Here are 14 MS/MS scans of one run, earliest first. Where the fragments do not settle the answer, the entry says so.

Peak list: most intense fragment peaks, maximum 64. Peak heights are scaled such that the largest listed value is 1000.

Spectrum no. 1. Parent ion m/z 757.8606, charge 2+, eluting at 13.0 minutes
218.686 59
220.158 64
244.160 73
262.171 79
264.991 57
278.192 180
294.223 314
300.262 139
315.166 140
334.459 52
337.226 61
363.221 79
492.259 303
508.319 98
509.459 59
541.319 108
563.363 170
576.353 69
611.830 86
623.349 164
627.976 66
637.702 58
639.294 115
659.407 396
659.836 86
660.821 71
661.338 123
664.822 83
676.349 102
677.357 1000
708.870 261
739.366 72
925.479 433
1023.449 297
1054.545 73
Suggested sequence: TEK(+4)EPDATPPS(ph)PR(+6)
Estimated confidence: tentative, 60%
Alternatives: anything else, tentative, 40%
Peak assignments: y2 = 278.192 | y5 = 639.294 | y9 = 1023.449 | b3 = 363.221 | b4 = 492.259 | y5-H3PO4 = 541.319 | y9-H3PO4 = 925.479 | precursor-H3PO4++ = 708.870

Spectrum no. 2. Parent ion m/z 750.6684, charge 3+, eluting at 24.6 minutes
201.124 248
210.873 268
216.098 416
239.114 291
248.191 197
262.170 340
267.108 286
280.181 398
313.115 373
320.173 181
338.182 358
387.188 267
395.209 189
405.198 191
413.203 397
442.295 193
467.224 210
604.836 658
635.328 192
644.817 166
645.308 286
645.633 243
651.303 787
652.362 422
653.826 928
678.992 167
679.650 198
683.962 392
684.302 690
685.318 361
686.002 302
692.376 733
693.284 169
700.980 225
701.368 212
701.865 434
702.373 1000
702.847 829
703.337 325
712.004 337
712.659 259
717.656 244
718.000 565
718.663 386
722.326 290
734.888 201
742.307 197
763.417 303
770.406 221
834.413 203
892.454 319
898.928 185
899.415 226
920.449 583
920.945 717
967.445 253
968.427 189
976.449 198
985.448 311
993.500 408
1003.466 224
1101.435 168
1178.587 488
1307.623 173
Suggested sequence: VTHETS(ph)AHEGQTEAPSIDEK(+4)
Estimated confidence: fair, 65%
Alternatives: VTHET(ph)SAHEGQTEAPSIDEK(+4), speculative, 30%
The peaks do not settle the modification site.
Peak assignments under the best match: y2 = 280.181 | y3 = 395.209 | y6 = 692.376 | y7 = 763.417 | y8 = 892.454 | y9 = 993.500 | y11 = 1178.587 | y12 = 1307.623 | y18+++ = 683.962 | b2 = 201.124 | b3 = 338.182 | b4 = 467.224 | y2-H2O = 262.170 | y12-H2O++ = 645.308 | y18-H3PO4++ = 976.449 | b3-H2O = 320.173 | precursor-H3PO4+++ = 718.000 | internal-PSID = 413.203 | y18+++ isotope = 684.302

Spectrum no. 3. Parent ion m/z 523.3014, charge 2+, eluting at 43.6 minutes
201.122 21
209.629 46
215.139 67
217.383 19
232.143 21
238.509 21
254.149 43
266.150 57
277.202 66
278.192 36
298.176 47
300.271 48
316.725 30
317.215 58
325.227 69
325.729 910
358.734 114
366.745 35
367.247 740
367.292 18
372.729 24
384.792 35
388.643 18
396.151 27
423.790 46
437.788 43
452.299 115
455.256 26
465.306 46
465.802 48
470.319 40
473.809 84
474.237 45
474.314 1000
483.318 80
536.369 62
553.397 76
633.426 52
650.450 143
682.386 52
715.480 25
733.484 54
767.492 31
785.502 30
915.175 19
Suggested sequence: TLT(ph)PPLR(+6)R(+6)
Estimated confidence: firm, 99%
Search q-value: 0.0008
Peak assignments: y4 = 553.397 | y4++ = 277.202 | y5 = 650.450 | y5++ = 325.729 | b2 = 215.139 | b3 = 396.151 | y4-NH3 = 536.369 | y5-NH3 = 633.426 | y5-NH3++ = 317.215 | y6-H3PO4 = 733.484 | y6-H3PO4++ = 367.247 | y7-H3PO4++ = 423.790 | b3-H3PO4 = 298.176 | b7-H3PO4 = 767.492 | precursor-H3PO4++ = 474.314 | internal-PPLR(+6) = 470.319

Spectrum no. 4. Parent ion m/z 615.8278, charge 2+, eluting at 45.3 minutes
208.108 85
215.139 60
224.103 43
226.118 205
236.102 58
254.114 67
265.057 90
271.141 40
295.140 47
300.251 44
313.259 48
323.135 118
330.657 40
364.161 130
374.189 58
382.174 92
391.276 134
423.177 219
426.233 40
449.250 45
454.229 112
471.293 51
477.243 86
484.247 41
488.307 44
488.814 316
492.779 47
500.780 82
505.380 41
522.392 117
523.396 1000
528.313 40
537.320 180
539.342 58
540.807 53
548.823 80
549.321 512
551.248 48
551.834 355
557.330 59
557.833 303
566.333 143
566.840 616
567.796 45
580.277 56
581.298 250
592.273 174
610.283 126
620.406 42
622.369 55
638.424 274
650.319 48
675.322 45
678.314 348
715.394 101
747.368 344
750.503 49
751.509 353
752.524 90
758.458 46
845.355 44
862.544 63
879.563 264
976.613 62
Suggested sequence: SS(ph)PQLDPLR(+6)K(+4)
Estimated confidence: fair, 80%
Alternatives: S(ph)SPQLDPLR(+6)K(+4), speculative, 20%
The peaks do not settle the modification site.
Peak assignments under the best match: y2 = 313.259 | y4 = 523.396 | y5 = 638.424 | y6 = 751.509 | y7 = 879.563 | y8 = 976.613 | y8++ = 488.814 | y7-NH3 = 862.544 | b3-H3PO4 = 254.114 | b4-H3PO4 = 382.174 | b6-H3PO4 = 610.283 | precursor-H3PO4++ = 566.840 | internal-PQLD = 454.229

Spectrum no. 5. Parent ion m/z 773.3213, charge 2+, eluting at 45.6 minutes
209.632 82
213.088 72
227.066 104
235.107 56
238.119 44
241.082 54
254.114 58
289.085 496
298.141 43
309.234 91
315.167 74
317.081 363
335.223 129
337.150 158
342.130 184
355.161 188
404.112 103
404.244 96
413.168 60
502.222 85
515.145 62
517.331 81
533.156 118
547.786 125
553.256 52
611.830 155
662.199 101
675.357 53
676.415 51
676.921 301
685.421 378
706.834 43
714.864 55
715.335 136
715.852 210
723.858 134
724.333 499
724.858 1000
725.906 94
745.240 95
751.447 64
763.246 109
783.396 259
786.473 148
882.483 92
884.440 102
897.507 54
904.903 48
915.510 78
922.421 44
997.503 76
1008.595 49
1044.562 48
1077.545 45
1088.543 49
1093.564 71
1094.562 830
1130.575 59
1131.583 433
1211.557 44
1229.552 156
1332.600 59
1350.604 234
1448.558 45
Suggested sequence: EETFS(ph)AWYVDGR(+6)
Estimated confidence: tentative, 40%
Alternatives: EET(ph)FSAWYVDGR(+6), speculative, 5%; anything else, tentative, 55%
The peaks do not settle the modification site.
Peak assignments under the best match: b6 = 745.240 | y6-H2O = 783.396 | y9-H3PO4 = 1088.543 | b2-H2O = 241.082 | b3-H2O = 342.130 | precursor-H3PO4++ = 724.333

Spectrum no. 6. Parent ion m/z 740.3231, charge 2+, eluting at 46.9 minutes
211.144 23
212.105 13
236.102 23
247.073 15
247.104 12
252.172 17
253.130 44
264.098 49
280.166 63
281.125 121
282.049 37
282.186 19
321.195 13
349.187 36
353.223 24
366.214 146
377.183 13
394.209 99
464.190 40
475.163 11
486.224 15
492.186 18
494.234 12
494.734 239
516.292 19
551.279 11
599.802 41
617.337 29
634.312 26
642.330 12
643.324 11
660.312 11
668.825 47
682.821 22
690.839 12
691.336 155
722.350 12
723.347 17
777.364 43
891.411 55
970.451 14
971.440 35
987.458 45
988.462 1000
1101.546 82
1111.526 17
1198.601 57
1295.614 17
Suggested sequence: NS(ph)PLPNC(cam)TYATR(+6)
Estimated confidence: firm, 99%
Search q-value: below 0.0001
Peak assignments: y2 = 282.186 | y3 = 353.223 | y4 = 516.292 | y5 = 617.337 | y6 = 777.364 | y7 = 891.411 | y8 = 988.462 | y8++ = 494.734 | y9 = 1101.546 | y9++ = 551.279 | y10 = 1198.601 | y10++ = 599.802 | b2 = 282.049 | b4 = 492.186 | y8-H2O = 970.451 | y8-NH3 = 971.440 | y8-NH3++ = 486.224 | y11-H3PO4++ = 634.312 | b3-H3PO4 = 281.125 | b4-H3PO4 = 394.209 | b4-NH3 = 475.163 | a4 = 464.190 | precursor-H3PO4++ = 691.336 | internal-PL = 211.144 | internal-PN = 212.105

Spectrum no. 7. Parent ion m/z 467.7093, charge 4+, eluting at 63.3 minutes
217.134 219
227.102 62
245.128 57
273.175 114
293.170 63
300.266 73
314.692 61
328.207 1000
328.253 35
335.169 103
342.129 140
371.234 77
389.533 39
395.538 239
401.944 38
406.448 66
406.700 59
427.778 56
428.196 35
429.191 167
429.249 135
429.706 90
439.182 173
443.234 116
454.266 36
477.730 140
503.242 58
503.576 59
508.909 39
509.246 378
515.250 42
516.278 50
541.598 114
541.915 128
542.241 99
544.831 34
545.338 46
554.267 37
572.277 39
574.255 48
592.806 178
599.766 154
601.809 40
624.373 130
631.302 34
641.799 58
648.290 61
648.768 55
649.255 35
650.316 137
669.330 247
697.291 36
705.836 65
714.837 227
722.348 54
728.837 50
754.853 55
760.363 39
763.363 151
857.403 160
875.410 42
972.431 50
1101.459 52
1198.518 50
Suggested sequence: none found

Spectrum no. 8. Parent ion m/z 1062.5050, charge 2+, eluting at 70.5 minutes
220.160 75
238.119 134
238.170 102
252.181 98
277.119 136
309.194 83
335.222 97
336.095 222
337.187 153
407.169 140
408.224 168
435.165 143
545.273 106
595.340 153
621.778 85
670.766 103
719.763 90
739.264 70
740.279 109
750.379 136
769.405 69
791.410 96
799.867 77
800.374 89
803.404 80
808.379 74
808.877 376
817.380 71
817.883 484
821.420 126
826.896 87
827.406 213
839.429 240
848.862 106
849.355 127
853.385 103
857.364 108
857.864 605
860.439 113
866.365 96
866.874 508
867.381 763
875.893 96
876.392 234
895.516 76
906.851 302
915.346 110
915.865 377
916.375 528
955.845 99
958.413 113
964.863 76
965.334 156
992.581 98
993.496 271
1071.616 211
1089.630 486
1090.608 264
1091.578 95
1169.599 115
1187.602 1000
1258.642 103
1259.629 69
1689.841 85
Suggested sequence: S(ph)PAVATSTAAPPPPSS(ph)PLPSK(+4)
Estimated confidence: fair, 70%
Alternatives: S(ph)PAVATSTAAPPPPS(ph)SPLPSK(+4), speculative, 15%; anything else, speculative, 15%
The peaks do not settle the modification site.
Peak assignments under the best match: y2 = 238.170 | y3 = 335.222 | y9 = 993.496 | y11 = 1187.602 | y12 = 1258.642 | y17 = 1689.841 | b3 = 336.095 | b4 = 435.165 | b9 = 866.365 | y2-H2O = 220.160 | y9-H3PO4 = 895.516 | y10-H3PO4 = 992.581 | y11-H3PO4 = 1089.630 | y11-H2O = 1169.599 | y15-H2O++ = 750.379 | b3-H3PO4 = 238.119 | b4-H3PO4 = 337.187 | b5-H3PO4 = 408.224 | b10-H3PO4 = 839.429 | a4 = 407.169

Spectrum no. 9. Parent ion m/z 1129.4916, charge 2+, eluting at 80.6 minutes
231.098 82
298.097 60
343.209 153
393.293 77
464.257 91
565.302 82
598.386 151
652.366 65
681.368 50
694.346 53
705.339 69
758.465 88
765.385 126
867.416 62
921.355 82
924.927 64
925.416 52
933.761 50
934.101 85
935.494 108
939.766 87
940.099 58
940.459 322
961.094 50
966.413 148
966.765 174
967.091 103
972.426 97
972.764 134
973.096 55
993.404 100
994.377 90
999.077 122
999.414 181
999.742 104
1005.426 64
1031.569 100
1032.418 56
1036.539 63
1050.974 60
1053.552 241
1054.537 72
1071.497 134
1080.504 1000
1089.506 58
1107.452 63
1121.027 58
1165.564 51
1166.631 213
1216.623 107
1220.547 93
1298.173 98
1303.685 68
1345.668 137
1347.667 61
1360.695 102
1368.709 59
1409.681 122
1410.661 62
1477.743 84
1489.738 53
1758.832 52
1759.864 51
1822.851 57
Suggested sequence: S(ph)IEDDEEGHLIC(cam)QSGDVLR(+6)
Estimated confidence: firm, 99%
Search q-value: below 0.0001
Peak assignments: y3 = 393.293 | y6 = 652.366 | y8 = 940.459 | y9 = 1053.552 | y10 = 1166.631 | y11 = 1303.685 | y12 = 1360.695 | y13 = 1489.738 | y15++ = 867.416 | y16++ = 924.927 | y9-NH3 = 1036.539 | b9-H3PO4 = 994.377 | b10-H3PO4 = 1107.452 | b11-H3PO4 = 1220.547 | precursor-H3PO4++ = 1080.504

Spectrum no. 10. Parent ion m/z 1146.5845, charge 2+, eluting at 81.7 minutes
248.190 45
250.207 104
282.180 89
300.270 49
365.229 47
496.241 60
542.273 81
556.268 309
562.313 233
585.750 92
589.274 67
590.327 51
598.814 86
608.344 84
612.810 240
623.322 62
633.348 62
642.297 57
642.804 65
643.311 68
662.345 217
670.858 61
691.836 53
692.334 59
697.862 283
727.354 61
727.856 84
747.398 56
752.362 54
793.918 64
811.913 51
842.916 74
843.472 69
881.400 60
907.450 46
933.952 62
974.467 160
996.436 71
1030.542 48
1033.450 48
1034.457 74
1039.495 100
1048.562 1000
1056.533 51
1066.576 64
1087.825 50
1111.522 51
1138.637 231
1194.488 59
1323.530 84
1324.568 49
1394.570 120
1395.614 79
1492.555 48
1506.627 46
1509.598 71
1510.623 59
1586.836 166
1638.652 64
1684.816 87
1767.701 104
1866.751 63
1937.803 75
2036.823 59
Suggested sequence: GPAAPLTPGPQS(ph)PPTPLAPGQEK(+4)
Estimated confidence: tentative, 60%
Alternatives: anything else, tentative, 40%
Peak assignments: y5 = 562.313 | y6 = 633.348 | y8 = 843.472 | y11 = 1138.637 | y16 = 1684.816 | y16++ = 842.916 | b7 = 608.344 | y16-H3PO4 = 1586.836 | y16-H3PO4++ = 793.918 | b7-H2O = 590.327 | b12-H3PO4 = 1056.533

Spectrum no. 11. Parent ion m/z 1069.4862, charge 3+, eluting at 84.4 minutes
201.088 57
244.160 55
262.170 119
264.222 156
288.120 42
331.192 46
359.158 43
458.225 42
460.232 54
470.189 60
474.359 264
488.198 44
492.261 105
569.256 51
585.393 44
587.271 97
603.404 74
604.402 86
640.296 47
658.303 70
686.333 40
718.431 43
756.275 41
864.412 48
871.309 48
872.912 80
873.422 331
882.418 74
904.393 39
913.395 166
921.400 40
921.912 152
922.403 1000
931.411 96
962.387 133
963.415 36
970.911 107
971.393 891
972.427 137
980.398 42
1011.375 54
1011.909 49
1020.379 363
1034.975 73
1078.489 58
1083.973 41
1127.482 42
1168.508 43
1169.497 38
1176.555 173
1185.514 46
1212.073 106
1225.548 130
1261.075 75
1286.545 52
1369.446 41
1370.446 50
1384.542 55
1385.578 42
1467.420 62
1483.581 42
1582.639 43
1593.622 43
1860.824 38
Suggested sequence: VSAEAEVAPVSPEVTQEVVEEHC(cam)AS(ph)PEDK(+4)
Estimated confidence: good, 90%
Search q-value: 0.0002
Peak assignments: y4 = 492.261 | y11 = 1384.542 | y12 = 1483.581 | y16++ = 970.911 | y18++ = 1083.973 | y19++ = 1127.482 | y21++ = 1225.548 | y22++ = 1261.075 | b5 = 458.225 | b6 = 587.271 | b7 = 686.333 | y11-H3PO4 = 1286.545 | y16-H3PO4++ = 921.912 | y16-NH3++ = 962.387 | y18-H3PO4++ = 1034.975 | y19-H3PO4++ = 1078.489 | y20-NH3++ = 1168.508 | y21-H3PO4++ = 1176.555 | y22-H3PO4++ = 1212.073 | b6-H2O = 569.256 | internal-SAE = 288.120 | internal-TQE = 359.158

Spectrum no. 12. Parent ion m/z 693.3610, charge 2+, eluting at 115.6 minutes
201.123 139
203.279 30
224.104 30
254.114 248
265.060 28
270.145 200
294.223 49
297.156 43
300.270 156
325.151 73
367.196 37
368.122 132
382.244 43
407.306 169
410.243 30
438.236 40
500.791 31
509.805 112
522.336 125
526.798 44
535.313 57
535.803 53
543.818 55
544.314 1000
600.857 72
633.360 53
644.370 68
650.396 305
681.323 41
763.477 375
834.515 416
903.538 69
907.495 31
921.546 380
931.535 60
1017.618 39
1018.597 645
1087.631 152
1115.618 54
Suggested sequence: SIS(ph)PSALQDLLR(+6)
Estimated confidence: firm, 99%
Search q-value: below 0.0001
Peak assignments: y2 = 294.223 | y3 = 407.306 | y4 = 522.336 | y5 = 650.396 | y6 = 763.477 | y6++ = 382.244 | y7 = 834.515 | y8 = 921.546 | y9 = 1018.597 | y9++ = 509.805 | b2 = 201.123 | b3 = 368.122 | y5-NH3 = 633.360 | y8-H2O = 903.538 | y10-H3PO4 = 1087.631 | y10-H3PO4++ = 544.314 | y11-H3PO4++ = 600.857 | b3-H3PO4 = 270.145 | b4-H3PO4 = 367.196 | precursor-H3PO4++ = 644.370 | internal-S(ph)P = 265.060

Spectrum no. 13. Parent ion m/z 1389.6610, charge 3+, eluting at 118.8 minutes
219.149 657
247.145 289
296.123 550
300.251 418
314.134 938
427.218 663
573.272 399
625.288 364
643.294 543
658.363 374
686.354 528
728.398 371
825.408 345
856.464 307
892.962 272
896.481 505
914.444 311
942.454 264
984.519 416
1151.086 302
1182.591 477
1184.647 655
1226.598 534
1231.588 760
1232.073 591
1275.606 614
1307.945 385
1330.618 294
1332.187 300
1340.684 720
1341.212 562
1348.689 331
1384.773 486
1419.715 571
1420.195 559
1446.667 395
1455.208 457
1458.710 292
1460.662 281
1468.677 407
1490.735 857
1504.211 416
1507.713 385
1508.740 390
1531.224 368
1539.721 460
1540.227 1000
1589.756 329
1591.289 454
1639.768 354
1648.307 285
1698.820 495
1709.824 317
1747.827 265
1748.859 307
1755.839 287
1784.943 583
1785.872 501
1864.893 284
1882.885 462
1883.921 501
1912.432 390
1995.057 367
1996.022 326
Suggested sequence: VFPSEITDTVAASTAQSPGM(ox)NLSHSAS(ph)SLSLQQAFSELR(+6)
Estimated confidence: tentative, 40%
Alternatives: VFPSEITDTVAASTAQSPGM(ox)NLSHS(ph)ASSLSLQQAFSELR(+6), speculative, 35%; VFPSEITDTVAASTAQSPGM(ox)NLSHSASS(ph)LSLQQAFSELR(+6), speculative, 10%; anything else, speculative, 15%
The peaks do not settle the modification site.
Peak assignments under the best match: y6 = 728.398 | y7 = 856.464 | y8 = 984.519 | y10 = 1184.647 | y12 = 1384.773 | y15 = 1709.824 | y22++ = 1231.588 | y27++ = 1468.677 | y28++ = 1504.211 | y29++ = 1539.721 | y31++ = 1639.768 | y33++ = 1747.827 | b2 = 247.145 | b14 = 1419.715 | b15 = 1490.735 | b34++ = 1755.839 | y22-H3PO4++ = 1182.591 | y24-NH3++ = 1330.618 | y28-H3PO4++ = 1455.208 | y29-NH3++ = 1531.224 | y32-H3PO4++ = 1648.307 | y33-H3PO4++ = 1698.820 | b18-NH3 = 1785.872 | a2 = 219.149 | internal-PSE-H2O = 296.123 | internal-PSE = 314.134 | internal-PSEI = 427.218 | internal-PSEITD = 643.294 | y29++ isotope = 1540.227

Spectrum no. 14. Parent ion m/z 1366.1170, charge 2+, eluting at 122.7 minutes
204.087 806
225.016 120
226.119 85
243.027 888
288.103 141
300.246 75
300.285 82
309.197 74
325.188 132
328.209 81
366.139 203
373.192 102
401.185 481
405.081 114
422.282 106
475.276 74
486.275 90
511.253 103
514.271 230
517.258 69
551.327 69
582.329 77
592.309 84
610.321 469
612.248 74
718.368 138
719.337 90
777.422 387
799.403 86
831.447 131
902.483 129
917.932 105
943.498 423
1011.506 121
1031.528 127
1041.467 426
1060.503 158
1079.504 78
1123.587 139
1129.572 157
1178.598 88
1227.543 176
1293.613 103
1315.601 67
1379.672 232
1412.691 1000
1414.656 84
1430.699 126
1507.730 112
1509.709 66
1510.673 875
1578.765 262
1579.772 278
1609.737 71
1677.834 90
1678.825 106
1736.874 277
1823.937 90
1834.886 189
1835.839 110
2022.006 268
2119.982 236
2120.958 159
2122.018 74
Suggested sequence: S(ph)MSLIPTSPQVPGEWPS(ph)PEELGAR(+6)
Estimated confidence: fair, 65%
Alternatives: SMS(ph)LIPTSPQVPGEWPS(ph)PEELGAR(+6), speculative, 30%
The peaks do not settle the modification site.
Peak assignments under the best match: y3 = 309.197 | y4 = 422.282 | y5 = 551.327 | y7 = 777.422 | y9 = 1041.467 | y10 = 1227.543 | y13 = 1510.673 | y14 = 1609.737 | y16++ = 917.932 | y19 = 2119.982 | y19++ = 1060.503 | b5 = 612.248 | y9-H3PO4 = 943.498 | y10-H3PO4 = 1129.572 | y13-H3PO4 = 1412.691 | y16-H3PO4 = 1736.874 | y19-H3PO4 = 2022.006 | y19-H3PO4++ = 1011.506 | b3-H3PO4 = 288.103 | b4-H3PO4 = 401.185 | b5-H3PO4 = 514.271 | b8-H3PO4 = 799.403 | b11-H3PO4 = 1123.587 | internal-PQ = 226.119 | internal-PQV = 325.188 | internal-PTSPQ = 511.253 | internal-PTSPQV = 610.321

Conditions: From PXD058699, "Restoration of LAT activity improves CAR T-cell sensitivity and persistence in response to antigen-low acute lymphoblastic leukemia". Species of origin: Homo sapiens. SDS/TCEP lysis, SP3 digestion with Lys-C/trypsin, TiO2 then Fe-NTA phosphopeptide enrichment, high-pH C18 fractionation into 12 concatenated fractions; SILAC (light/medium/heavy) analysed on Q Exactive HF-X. Sample conditions: strain: Jurkat (CD22BBz CAR clone) co-incubated with NALM6; material: cells; time: 15 min co-incubation; extract: phosphopeptides (TiO2 and Fe-NTA enrichment); fraction: high pH fraction 5. The digesting enzyme was trypsin. Peptides were fragmented with HCD and the spectra were recorded on Q Exactive HF-X.